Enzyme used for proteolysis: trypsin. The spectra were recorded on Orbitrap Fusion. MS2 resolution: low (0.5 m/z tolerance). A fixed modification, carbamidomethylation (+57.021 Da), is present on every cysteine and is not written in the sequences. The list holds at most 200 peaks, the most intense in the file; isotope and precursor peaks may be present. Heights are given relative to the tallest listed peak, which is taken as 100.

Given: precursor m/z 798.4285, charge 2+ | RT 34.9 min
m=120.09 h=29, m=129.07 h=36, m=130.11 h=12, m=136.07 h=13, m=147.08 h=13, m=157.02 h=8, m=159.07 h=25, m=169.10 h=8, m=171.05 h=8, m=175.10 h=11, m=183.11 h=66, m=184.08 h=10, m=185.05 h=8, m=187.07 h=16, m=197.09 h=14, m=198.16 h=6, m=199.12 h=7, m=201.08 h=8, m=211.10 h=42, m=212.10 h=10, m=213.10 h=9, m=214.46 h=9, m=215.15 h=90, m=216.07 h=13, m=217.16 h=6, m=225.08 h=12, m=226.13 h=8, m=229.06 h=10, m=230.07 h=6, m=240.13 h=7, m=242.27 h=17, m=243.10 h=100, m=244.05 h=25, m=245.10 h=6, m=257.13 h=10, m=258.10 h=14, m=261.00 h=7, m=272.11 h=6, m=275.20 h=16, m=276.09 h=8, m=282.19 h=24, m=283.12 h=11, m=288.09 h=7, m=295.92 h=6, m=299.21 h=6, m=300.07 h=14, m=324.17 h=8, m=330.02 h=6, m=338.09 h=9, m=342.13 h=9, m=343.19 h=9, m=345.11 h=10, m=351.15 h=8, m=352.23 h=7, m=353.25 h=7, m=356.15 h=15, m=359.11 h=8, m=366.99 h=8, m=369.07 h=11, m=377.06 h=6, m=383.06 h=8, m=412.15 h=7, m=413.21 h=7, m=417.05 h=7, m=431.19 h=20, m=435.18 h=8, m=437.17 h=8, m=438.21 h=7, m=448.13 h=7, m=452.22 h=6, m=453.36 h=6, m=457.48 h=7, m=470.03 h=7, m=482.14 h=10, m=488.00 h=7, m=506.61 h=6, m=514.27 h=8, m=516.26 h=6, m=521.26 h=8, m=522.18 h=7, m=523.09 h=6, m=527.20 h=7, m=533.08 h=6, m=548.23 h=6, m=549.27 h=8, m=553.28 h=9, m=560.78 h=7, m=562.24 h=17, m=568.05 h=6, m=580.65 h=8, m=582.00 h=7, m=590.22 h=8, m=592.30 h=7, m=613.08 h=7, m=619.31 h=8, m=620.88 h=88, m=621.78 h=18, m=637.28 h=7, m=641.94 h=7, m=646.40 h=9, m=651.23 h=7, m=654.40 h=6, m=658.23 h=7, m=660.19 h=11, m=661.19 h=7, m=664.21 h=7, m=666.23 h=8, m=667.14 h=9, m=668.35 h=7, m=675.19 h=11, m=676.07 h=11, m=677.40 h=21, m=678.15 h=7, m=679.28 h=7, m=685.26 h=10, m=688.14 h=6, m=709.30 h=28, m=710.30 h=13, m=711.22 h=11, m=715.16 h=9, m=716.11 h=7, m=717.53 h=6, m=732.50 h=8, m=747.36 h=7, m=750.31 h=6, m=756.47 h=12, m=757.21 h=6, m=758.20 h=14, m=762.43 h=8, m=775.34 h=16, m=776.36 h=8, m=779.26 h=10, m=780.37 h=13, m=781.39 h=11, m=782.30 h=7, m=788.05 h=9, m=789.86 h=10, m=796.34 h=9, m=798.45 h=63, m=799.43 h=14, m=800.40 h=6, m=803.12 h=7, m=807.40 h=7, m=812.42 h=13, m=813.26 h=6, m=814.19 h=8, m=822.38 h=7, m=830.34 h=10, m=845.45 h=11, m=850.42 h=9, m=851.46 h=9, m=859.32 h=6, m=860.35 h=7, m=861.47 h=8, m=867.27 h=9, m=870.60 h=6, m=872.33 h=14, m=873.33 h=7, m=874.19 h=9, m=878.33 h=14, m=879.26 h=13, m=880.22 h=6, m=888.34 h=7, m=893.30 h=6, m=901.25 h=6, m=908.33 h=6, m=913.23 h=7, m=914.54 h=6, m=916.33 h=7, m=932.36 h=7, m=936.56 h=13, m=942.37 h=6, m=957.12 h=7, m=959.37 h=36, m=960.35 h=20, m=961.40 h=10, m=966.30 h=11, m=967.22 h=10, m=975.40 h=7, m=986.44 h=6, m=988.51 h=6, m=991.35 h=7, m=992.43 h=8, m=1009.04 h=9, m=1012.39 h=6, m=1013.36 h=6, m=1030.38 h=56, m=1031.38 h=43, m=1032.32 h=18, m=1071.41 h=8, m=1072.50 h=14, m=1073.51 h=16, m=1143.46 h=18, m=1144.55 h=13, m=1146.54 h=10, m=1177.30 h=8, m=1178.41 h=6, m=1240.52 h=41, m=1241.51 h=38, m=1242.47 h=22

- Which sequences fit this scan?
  {"EILPLASYFMGVQK": 0.99}

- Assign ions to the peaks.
  - y1, 147.08
- y2, 275.20
- y4, 431.19
- y5, 562.24
- y6, 709.30
- y7, 872.33
- y8, 959.37
- y9, 1030.38
- y10, 1143.46
- y11, 1240.52
- y11++, 620.88
- y12++, 677.40
- b2, 243.10
- b3, 356.15
- b6, 637.28
- y1-H2O, 129.07
- y2-H2O, 257.13
- y2-NH3, 258.10
- y4-H2O, 413.21
- y8-NH3, 942.37
- y9-H2O, 1012.39
- b2-H2O, 225.08
- b3-H2O, 338.09
- b4-H2O, 435.18
- b5-H2O, 548.23
- b6-H2O, 619.31
- a2, 215.15
- Imm-F, 120.09
- Imm-Y, 136.07
- y6 M+1, 710.30
- y7 M+1, 873.33
- y8 M+1, 960.35
- y9 M+1, 1031.38
- y10 M+1, 1144.55
- y11 M+1, 1241.51

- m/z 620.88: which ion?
  The peak at m/z 620.88 is y11++: the last 11 residues (PLASYFMGVQK), charge 2+.

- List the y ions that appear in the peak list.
  y1, y2, y4, y5, y6, y7, y8, y9, y10, y11 and y12.

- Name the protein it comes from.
  Gamma-tubulin complex component 2 homolog (Grip84, Q9XYP7, Drosophila melanogaster), residues 252 to 265; the same sequence is also encoded elsewhere (other genes: 1).